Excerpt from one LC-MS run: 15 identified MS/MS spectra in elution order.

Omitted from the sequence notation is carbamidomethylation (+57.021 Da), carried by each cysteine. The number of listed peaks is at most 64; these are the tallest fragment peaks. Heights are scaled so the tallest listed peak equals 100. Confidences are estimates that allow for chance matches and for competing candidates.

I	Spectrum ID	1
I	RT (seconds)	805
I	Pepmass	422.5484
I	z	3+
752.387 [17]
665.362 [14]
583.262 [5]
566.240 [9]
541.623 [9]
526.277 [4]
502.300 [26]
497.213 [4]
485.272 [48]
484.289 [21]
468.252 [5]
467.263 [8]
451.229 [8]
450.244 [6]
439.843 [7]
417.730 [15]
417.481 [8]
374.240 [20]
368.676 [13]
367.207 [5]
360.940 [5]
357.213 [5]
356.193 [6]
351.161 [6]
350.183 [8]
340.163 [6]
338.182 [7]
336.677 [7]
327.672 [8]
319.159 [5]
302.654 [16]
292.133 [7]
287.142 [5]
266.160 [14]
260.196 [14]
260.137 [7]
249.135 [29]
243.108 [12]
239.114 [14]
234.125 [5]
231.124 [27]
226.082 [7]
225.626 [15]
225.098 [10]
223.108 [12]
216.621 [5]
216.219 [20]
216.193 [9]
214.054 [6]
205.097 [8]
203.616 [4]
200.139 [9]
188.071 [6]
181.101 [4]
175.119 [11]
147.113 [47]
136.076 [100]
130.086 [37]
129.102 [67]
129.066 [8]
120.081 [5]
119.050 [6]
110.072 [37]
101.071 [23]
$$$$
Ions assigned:
147.113 → y1 +K
260.196 → y2 +L
374.240 → y3 +N
502.300 → y4 +Q
665.362 → y5 +Y
752.387 → y6 +S
266.160 → b2 +KH
367.207 → b3 +T
129.102 → y1-18
130.086 → y1-17
357.213 → y3-17
484.289 → y4-18
485.272 → y4-17
249.135 → b2-17
350.183 → b3-17
450.244 → b4-64
497.213 → b4-17
583.262 → b5-18
292.133 → b5-18^2
239.114 → internal HT
243.108 → internal QN
356.193 → internal QNL
101.071 → Imm-Q
110.072 → Imm-H
136.076 → Imm-Y
Leading candidate: KHTM[+15.9949]SYQNLK 0.99
Share of listed intensity explained: 64% | Backbone bonds with an ion: 8 of 9 | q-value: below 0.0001 | Precursor neutral mass: 1264.623 Da

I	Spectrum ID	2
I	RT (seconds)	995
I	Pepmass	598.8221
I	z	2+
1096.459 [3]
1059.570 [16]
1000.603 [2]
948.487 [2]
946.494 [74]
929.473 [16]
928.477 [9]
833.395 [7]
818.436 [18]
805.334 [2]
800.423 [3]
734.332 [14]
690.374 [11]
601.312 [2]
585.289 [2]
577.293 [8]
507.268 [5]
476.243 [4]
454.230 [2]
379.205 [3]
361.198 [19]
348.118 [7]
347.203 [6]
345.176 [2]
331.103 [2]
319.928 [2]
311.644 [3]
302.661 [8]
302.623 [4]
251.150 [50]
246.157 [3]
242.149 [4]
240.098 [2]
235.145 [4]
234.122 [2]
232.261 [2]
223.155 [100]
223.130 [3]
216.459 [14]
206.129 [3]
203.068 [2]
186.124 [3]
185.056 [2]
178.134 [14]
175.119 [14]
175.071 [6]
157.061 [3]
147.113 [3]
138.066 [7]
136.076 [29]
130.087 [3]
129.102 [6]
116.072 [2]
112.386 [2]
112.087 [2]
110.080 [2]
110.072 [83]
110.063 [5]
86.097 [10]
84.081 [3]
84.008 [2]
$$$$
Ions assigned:
175.119 → y1 +R
246.157 → y2 +A
347.203 → y3 +T
476.243 → y4 +E
577.293 → y5 +T
690.374 → y6 +L
818.436 → y7 +Q
946.494 → y8 +Q
1059.570 → y9 +I
251.150 → b2 +HI
379.205 → b3 +Q
507.268 → b4 +Q
361.198 → b6^2 +LT
800.423 → y7-18
928.477 → y8-18
929.473 → y8-17
223.155 → a2
242.149 → internal IQ
86.097 → Imm-L/I
110.072 → Imm-H
112.087 → Imm-R-17
Leading candidate: HIQQLTETAR 0.99
Share of listed intensity explained: 71% | Backbone bonds with an ion: 9 of 9 | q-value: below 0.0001 | Precursor neutral mass: 1195.630 Da

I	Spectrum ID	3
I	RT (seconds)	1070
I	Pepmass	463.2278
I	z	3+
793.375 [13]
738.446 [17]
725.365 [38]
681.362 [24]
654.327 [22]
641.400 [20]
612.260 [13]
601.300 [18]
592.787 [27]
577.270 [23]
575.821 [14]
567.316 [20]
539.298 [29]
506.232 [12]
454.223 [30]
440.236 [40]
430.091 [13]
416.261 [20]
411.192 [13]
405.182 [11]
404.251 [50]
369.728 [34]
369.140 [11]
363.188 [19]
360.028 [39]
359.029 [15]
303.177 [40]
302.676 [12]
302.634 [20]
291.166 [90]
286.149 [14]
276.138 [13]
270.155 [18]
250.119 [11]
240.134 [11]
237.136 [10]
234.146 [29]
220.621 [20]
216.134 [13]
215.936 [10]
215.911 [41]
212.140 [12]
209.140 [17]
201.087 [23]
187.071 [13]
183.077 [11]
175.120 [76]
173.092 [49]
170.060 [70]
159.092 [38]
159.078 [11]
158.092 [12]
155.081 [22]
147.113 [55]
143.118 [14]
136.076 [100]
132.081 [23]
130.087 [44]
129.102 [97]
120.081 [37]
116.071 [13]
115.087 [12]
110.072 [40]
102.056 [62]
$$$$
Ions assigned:
175.120 → y1 +R
303.177 → y2 +Q
416.261 → y3 +L
601.300 → y9^2
158.092 → y1-17
286.149 → y2-17
592.787 → y9-17^2
454.223 → b3-17
102.056 → Imm-E
159.092 → Imm-W
Leading candidate: WQREDEQLQR 0.90
Share of listed intensity explained: 19% | Backbone bonds with an ion: 4 of 9 | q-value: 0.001 | Precursor neutral mass: 1386.662 Da
Probable second peptide in the scan: M[+15.9949]KETAENYLGSK, charge 3, m/z 462.89; its peaks: y1 147.113, y2 234.146, b2 276.138, y3 291.166, y4 404.251, b3 405.182, y5 567.316

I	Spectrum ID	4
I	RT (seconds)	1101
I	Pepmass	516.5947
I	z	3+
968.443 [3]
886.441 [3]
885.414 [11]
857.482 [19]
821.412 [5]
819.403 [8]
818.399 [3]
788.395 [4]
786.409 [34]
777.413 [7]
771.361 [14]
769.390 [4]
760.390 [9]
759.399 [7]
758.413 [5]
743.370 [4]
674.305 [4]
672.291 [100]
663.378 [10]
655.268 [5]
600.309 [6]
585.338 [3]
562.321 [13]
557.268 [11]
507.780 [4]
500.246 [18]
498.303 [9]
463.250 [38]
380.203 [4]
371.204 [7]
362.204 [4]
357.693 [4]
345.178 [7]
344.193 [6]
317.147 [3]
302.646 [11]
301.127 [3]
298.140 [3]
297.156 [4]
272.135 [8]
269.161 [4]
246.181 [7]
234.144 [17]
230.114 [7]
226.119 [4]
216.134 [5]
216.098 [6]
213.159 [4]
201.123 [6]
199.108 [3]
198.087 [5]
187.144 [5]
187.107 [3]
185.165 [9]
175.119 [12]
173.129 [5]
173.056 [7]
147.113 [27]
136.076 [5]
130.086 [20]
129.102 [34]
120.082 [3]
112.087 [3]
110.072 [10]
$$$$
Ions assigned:
147.113 → y1 +K
234.144 → y2 +S
362.204 → y3 +Q
463.250 → y4 +T
562.321 → y5 +V
663.378 → y6 +T
777.413 → y7 +N
272.135 → b2 +RD
371.204 → b3 +V
500.246 → b4 +E
557.268 → b5 +G
672.291 → b6 +D
771.361 → b7 +V
885.414 → b8 +N
129.102 → y1-18
130.086 → y1-17
216.134 → y2-18
344.193 → y3-18
345.178 → y3-17
759.399 → y7-18
760.390 → y7-17
380.203 → y7-18^2
655.268 → b6-17
968.443 → b9-18
743.370 → a7
173.056 → internal GD
173.129 → internal TV-28
198.087 → internal NT-18
201.123 → internal TV
216.098 → internal NT
230.114 → internal TQ
317.147 → internal TQS
112.087 → Imm-R-17
Leading candidate: RDVEGDVNTVTQSK 0.99
Share of listed intensity explained: 68% | Backbone bonds with an ion: 12 of 13 | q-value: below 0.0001 | Precursor neutral mass: 1546.762 Da

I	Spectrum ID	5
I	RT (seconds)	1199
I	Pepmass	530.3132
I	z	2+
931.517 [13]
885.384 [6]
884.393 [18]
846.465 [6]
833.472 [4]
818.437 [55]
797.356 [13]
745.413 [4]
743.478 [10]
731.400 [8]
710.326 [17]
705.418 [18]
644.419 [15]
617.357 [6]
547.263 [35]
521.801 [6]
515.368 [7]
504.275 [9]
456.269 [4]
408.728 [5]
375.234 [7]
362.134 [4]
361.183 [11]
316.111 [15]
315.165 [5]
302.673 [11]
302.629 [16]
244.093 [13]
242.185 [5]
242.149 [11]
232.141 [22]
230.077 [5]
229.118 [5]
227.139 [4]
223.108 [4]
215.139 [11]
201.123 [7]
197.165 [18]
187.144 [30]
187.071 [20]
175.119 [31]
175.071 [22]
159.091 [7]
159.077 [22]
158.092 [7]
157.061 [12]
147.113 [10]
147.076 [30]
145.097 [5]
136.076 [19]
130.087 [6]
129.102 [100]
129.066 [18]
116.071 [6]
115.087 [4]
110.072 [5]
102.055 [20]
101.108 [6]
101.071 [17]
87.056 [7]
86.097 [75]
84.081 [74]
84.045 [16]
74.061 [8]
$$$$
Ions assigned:
175.119 → y1 +R
375.234 → y3 +SI
504.275 → y4 +E
617.357 → y5 +L
731.400 → y6 +N
818.437 → y7 +S
931.517 → y8 +I
242.185 → b2 +KI
158.092 → y1-17
101.108 → a1
521.801 → prec-17^2
315.165 → internal ISN
84.045 → Imm-E-18
84.081 → Imm-K-17
86.097 → Imm-L/I
87.056 → Imm-N
102.055 → Imm-E
Leading candidate: KISNLESIR 0.99
Share of listed intensity explained: 34% | Backbone bonds with an ion: 7 of 8 | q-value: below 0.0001 | Precursor neutral mass: 1058.612 Da

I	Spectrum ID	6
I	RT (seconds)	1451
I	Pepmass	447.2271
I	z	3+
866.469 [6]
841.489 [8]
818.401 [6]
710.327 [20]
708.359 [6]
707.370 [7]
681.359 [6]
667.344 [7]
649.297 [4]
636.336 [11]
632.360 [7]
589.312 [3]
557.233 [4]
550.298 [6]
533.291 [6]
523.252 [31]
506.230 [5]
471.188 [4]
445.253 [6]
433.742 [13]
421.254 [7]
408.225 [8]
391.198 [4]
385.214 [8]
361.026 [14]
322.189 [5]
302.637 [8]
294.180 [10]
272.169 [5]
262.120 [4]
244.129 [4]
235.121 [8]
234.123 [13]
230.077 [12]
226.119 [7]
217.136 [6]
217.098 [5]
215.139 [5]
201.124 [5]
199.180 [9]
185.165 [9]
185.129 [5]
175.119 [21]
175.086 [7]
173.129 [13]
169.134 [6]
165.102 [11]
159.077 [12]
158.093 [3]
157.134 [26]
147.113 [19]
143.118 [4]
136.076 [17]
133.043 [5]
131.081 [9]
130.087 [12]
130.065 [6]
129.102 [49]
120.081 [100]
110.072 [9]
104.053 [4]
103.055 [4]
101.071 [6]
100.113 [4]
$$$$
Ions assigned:
147.113 → y1 +K
294.180 → y2 +F
408.225 → y3 +N
523.252 → y4 +D
636.336 → y5 +I
707.370 → y6 +A
262.120 → b2 +NF
129.102 → y1-18
130.087 → y1-17
391.198 → y3-17
506.230 → y4-17
818.401 → y7-17
234.123 → a2
101.071 → Imm-Q
120.081 → Imm-F
Leading candidate: NFDKQAIDNFK 0.99
Share of listed intensity explained: 42% | Backbone bonds with an ion: 7 of 10 | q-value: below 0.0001 | Precursor neutral mass: 1338.659 Da

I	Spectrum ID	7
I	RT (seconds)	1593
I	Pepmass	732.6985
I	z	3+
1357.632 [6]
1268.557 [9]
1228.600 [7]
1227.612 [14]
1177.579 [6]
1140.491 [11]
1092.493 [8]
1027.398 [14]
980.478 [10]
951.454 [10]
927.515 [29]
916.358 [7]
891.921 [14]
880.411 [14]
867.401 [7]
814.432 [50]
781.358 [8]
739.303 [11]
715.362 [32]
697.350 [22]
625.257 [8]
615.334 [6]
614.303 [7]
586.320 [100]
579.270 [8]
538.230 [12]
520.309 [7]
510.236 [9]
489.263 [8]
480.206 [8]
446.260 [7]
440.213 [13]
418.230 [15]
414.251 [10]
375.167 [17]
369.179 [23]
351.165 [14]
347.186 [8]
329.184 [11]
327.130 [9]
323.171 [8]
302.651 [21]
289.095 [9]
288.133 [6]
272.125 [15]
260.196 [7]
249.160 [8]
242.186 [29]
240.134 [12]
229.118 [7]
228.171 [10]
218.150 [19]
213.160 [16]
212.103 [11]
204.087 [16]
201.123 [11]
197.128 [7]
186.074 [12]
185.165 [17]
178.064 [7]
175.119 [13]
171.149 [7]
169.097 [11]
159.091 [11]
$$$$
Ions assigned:
218.150 → y2 +AK
418.230 → y4 +AE
489.263 → y5 +A
586.320 → y6 +P
715.362 → y7 +E
814.432 → y8 +V
927.515 → y9 +L
242.186 → b2 +LK
980.478 → b9
1268.557 → b11 +CQ
201.123 → y2-17
329.184 → y3-18
697.350 → y7-18
781.358 → y14-18^2
169.097 → internal PA
185.165 → internal LV-28
212.103 → internal PGG
213.160 → internal LV
229.118 → internal VE
240.134 → internal PAA
272.125 → internal AAE
289.095 → internal CQ
369.179 → internal EPAA
375.167 → internal PGGY
440.213 → internal PAAEA
538.230 → internal PGGYY
625.257 → internal PGGYYS
Leading candidate: LKPGGYYSNCQLVEPAAEAK picked at isotope +1 0.90
Share of listed intensity explained: 60% | Backbone bonds with an ion: 9 of 19 | Precursor neutral mass: 2195.074 Da (M+1 peak)

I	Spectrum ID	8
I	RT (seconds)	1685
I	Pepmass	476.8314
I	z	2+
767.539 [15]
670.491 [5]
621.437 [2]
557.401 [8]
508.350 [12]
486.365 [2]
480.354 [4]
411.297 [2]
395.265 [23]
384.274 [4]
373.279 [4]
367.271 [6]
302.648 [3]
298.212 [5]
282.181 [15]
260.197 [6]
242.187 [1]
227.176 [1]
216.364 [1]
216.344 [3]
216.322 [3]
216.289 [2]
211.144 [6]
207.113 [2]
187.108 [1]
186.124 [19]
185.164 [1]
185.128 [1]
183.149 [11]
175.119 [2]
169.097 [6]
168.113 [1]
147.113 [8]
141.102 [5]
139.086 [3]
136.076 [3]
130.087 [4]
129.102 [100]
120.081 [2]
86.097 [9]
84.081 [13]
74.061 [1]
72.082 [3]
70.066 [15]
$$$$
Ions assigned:
147.113 → y1 +K
260.197 → y2 +L
373.279 → y3 +I
486.365 → y4 +L
557.401 → y5 +A
670.491 → y6 +L
767.539 → y7 +P
384.274 → y7^2
186.124 → b2 +GK
129.102 → y1-18
130.087 → y1-17
242.187 → y2-18
168.113 → b2-18
169.097 → b2-17
282.181 → b6-17^2
395.265 → b8-17^2
183.149 → internal PL-28
185.128 → internal LA
211.144 → internal PL
227.176 → internal LI
298.212 → internal LAL
411.297 → internal LALI
508.350 → internal PLALI
621.437 → internal PLALIL
70.066 → Imm-P
84.081 → Imm-K-17
86.097 → Imm-L/I
Leading candidate: GKPLALILK 0.99
Share of listed intensity explained: 87% | Backbone bonds with an ion: 7 of 8 | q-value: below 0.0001 | Precursor neutral mass: 951.648 Da

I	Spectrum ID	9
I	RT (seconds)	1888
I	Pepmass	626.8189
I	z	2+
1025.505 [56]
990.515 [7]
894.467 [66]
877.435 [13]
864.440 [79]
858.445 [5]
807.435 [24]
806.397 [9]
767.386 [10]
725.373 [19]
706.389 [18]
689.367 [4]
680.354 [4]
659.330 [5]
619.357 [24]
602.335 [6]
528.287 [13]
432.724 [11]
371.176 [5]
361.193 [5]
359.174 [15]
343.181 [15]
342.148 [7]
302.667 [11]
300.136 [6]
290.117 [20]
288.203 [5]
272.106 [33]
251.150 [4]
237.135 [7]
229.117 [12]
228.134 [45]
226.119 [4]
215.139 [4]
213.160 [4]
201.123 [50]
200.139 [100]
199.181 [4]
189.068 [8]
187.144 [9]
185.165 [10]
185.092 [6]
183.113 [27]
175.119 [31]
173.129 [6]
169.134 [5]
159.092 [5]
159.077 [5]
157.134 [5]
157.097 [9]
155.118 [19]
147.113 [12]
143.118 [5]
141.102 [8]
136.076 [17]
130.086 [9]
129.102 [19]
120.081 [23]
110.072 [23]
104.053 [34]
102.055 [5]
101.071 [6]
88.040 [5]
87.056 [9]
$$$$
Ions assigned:
175.119 → y1 +R
288.203 → y2 +I
619.357 → y5 +PSF
706.389 → y6 +S
807.435 → y7 +T
894.467 → y8 +S
1025.505 → y9 +M
228.134 → b2 +NL
359.174 → b3 +M
602.335 → y5-17
689.367 → y6-17
877.435 → y8-17
342.148 → b3-17
87.056 → a1
200.139 → a2
157.097 → internal SP-28
185.092 → internal SP
104.053 → Imm-M
120.081 → Imm-F
Leading candidate: NLMSTSPSFIR 0.99
Share of listed intensity explained: 47% | Backbone bonds with an ion: 7 of 10 | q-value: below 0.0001 | Precursor neutral mass: 1251.623 Da

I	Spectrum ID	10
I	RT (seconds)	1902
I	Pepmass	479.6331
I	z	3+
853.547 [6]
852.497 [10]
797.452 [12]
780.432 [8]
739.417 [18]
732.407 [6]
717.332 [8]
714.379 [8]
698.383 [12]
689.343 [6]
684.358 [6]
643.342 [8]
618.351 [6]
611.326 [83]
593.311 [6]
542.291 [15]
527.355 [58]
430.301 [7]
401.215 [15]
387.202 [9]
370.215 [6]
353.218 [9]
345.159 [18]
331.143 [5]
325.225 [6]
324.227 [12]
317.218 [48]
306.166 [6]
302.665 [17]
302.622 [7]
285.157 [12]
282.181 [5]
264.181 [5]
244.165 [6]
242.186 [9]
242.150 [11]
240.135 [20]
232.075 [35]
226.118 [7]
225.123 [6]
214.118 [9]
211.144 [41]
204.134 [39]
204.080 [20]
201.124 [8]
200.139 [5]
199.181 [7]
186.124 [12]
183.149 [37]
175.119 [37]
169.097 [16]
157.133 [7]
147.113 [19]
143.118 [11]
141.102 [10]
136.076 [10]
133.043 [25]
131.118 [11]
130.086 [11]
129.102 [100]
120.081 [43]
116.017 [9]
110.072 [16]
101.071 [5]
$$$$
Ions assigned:
147.113 → y1 +K
204.134 → y2 +G
317.218 → y3 +I
430.301 → y4 +I
527.355 → y5 +P
264.181 → y5^2
853.547 → y8 +NVI
242.150 → b2 +IQ
698.383 → b6
797.452 → b7 +V
129.102 → y1-18
130.086 → y1-17
186.124 → y2-18
225.123 → b2-17
780.432 → b7-17
324.227 → internal IPI
101.071 → Imm-Q
Leading candidate: IQDKVNVIPIIGK 0.99
Share of listed intensity explained: 35% | Backbone bonds with an ion: 9 of 12 | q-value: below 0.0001 | Precursor neutral mass: 1435.877 Da
Probable second peptide in the scan: LPAAFCGICALKPTTHR, charge 4, m/z 479.00; its peaks: y1 175.119, b2 211.144, b3 282.181, b4 353.218, y5 611.326, y6 739.417

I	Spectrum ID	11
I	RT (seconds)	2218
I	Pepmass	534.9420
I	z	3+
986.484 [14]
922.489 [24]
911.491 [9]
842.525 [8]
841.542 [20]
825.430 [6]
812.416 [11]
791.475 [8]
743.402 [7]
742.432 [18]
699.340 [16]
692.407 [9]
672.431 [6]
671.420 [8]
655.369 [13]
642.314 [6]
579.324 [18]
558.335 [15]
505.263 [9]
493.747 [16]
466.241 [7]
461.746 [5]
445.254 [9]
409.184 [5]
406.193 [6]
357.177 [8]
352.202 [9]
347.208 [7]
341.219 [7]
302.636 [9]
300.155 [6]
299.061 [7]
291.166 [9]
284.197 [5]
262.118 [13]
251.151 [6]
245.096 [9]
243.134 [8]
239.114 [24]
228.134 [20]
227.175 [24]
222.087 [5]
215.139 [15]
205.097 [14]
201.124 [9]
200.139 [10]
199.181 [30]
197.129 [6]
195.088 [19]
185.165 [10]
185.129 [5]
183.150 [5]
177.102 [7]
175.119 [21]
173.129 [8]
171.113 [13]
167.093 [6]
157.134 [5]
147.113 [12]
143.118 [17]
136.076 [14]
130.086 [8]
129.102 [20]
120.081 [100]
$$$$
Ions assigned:
175.119 → y1 +R
655.369 → y5
986.484 → y8 +PM[+15.9949]S
493.747 → y8^2
205.097 → b2 +FG
262.118 → b3 +G
922.489 → y8-64
461.746 → y8-64^2
177.102 → a2
228.134 → internal GGI
300.155 → internal GIE
357.177 → internal GGIE
120.081 → Imm-F
Leading candidate: FGGIEIPM[+15.9949]SPFHVR 0.90
Share of listed intensity explained: 33% | Backbone bonds with an ion: 5 of 13 | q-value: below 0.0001 | Precursor neutral mass: 1601.804 Da

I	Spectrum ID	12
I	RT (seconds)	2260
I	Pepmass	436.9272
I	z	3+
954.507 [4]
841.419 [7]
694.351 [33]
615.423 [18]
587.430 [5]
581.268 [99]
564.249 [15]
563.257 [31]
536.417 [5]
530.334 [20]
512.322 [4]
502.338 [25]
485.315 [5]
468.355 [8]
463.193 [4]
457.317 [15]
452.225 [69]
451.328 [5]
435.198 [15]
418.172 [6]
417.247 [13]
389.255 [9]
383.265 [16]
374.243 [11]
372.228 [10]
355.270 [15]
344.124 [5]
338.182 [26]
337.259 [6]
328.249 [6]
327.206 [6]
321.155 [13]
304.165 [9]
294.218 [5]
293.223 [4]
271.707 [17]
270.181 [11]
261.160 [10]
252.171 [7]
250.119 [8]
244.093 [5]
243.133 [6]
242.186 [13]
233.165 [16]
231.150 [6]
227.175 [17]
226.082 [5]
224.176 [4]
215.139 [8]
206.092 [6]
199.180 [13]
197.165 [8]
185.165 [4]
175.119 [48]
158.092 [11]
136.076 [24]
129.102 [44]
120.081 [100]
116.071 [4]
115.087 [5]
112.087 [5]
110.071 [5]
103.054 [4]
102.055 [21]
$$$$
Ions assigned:
175.119 → y1 +R
338.182 → y2 +Y
452.225 → y3 +N
581.268 → y4 +E
694.351 → y5 +L
841.419 → y6 +F
954.507 → y7 +L
242.186 → b2 +LK
355.270 → b3 +L
468.355 → b4 +L
615.423 → b5 +F
158.092 → y1-17
321.155 → y2-17
435.198 → y3-17
563.257 → y4-18
224.176 → b2-18
337.259 → b3-18
451.328 → b4-17
587.430 → a5
199.180 → internal LL-28
215.139 → internal LE-28
226.082 → internal EN-18
227.175 → internal LL
233.165 → internal LF-28
243.133 → internal LE
244.093 → internal EN
261.160 → internal LF
374.243 → internal LLF
502.338 → internal KLLF
102.055 → Imm-E
112.087 → Imm-R-17
120.081 → Imm-F
136.076 → Imm-Y
Leading candidate: LKLLFLENYR 0.95
Share of listed intensity explained: 71% | Backbone bonds with an ion: 8 of 9 | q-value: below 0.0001 | Precursor neutral mass: 1307.760 Da

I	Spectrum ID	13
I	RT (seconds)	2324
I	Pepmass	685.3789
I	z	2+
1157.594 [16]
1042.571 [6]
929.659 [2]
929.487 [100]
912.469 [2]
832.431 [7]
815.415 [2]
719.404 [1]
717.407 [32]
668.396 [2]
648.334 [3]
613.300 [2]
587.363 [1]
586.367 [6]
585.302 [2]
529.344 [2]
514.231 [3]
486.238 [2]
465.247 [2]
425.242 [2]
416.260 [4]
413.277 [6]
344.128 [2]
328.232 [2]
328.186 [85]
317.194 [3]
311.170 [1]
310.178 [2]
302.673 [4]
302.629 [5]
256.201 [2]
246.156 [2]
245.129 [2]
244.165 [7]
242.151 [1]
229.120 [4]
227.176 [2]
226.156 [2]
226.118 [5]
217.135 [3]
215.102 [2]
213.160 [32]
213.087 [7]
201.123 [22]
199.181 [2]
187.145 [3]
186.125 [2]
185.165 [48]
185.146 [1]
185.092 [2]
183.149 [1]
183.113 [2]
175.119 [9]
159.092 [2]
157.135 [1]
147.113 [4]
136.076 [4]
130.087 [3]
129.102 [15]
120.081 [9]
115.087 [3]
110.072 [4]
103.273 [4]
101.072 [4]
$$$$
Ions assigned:
175.119 → y1 +R
246.156 → y2 +A
317.194 → y3 +A
416.260 → y4 +V
529.344 → y5 +L
586.367 → y6 +G
717.407 → y7 +M
832.431 → y8 +D
929.487 → y9 +P
465.247 → y9^2
1042.571 → y10 +I
1157.594 → y11 +D
213.160 → b2 +LV
328.186 → b3 +D
310.178 → b3-18
185.165 → a2
185.092 → internal PD-28
201.123 → internal DI-28
213.087 → internal PD
215.102 → internal VD
229.120 → internal DI
242.151 → internal VAA
344.128 → internal PDM
425.242 → internal VDIP
514.231 → internal PDMGL
613.300 → internal PDMGLV
Leading candidate: LVDIPDMGLVAAR 0.99
Share of listed intensity explained: 76% | Backbone bonds with an ion: 11 of 12 | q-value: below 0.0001 | Precursor neutral mass: 1368.743 Da

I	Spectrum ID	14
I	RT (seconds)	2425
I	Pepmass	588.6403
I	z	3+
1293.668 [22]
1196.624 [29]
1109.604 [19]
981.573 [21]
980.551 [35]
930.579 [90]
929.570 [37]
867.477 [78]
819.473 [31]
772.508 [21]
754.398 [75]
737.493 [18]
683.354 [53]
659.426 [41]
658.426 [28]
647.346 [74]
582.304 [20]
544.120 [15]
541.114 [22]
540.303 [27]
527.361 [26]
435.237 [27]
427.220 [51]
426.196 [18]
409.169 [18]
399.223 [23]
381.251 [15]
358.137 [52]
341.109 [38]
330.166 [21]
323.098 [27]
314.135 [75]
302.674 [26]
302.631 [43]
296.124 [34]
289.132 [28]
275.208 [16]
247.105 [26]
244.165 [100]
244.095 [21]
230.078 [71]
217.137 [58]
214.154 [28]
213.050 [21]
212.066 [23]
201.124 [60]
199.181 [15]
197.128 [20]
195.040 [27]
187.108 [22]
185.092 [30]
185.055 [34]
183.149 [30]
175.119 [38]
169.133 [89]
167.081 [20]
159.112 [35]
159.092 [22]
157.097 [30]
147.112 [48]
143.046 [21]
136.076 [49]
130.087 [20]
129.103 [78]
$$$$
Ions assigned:
147.112 → y1 +K
275.208 → y2 +K
435.237 → y3 +C
582.304 → y4 +F
683.354 → y5 +T
754.398 → y6 +A
867.477 → y7 +L
980.551 → y8 +I
1109.604 → y9 +E
1196.624 → y10 +S
1293.668 → y11 +P
647.346 → y11^2
230.078 → b2 +DN
358.137 → b3 +Q
129.103 → y1-18
130.087 → y1-17
212.066 → b2-18
213.050 → b2-17
341.109 → b3-17
296.124 → internal PSE-18
314.135 → internal PSE
330.166 → internal SEI
427.220 → internal LPSE
540.303 → internal PSEIL
Leading candidate: DNQLPSEILATFCKK 0.99
Share of listed intensity explained: 43% | Backbone bonds with an ion: 13 of 14 | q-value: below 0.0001 | Precursor neutral mass: 1762.899 Da

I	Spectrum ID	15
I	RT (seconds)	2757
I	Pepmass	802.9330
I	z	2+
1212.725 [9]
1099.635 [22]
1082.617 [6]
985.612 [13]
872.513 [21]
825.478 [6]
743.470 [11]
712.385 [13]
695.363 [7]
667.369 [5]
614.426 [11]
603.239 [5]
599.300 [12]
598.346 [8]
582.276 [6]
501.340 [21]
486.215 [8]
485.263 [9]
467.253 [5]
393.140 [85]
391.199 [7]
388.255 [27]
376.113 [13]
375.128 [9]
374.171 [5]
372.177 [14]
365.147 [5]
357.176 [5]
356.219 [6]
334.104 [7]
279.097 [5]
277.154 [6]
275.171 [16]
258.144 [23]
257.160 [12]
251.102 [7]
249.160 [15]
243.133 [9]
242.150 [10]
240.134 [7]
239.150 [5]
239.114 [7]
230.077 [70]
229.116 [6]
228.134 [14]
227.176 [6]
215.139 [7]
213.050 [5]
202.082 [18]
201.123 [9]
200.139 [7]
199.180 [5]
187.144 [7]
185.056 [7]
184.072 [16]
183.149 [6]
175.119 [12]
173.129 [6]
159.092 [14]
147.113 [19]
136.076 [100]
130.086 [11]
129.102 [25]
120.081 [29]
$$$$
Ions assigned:
147.113 → y1 +K
275.171 → y2 +Q
388.255 → y3 +L
501.340 → y4 +L
614.426 → y5 +L
743.470 → y6 +E
872.513 → y7 +E
1099.635 → y9 +NL
1212.725 → y10 +L
230.077 → b2 +ND
393.140 → b3 +Y
129.102 → y1-18
130.086 → y1-17
257.160 → y2-18
258.144 → y2-17
1082.617 → y9-17
598.346 → y10-17^2
213.050 → b2-17
375.128 → b3-18
376.113 → b3-17
603.239 → b5-17
202.082 → a2
365.147 → a3
199.180 → internal LL-28
200.139 → internal LN-28
215.139 → internal LE-28
227.176 → internal LL
228.134 → internal LN
242.150 → internal LQ
243.133 → internal LE
249.160 → internal YL-28
251.102 → internal DY-28
277.154 → internal YL
279.097 → internal DY
356.219 → internal ELL
357.176 → internal NLE
372.177 → internal LEE
391.199 → internal YLN
485.263 → internal LEEL
136.076 → Imm-Y
Leading candidate: NDYLNLEELLLQK 0.99
Share of listed intensity explained: 76% | Backbone bonds with an ion: 10 of 12 | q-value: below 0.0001 | Precursor neutral mass: 1603.851 Da

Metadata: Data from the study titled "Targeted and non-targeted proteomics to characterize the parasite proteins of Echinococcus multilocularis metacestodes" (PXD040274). The sample under study is from Echinococcus multilocularis. The sample: material: metacestode vesicle tissue; method: nanoLC C18, Q Exactive, data-dependent label-free. Enzymatic digestion was performed using trypsin. Fragmentation used: HCD.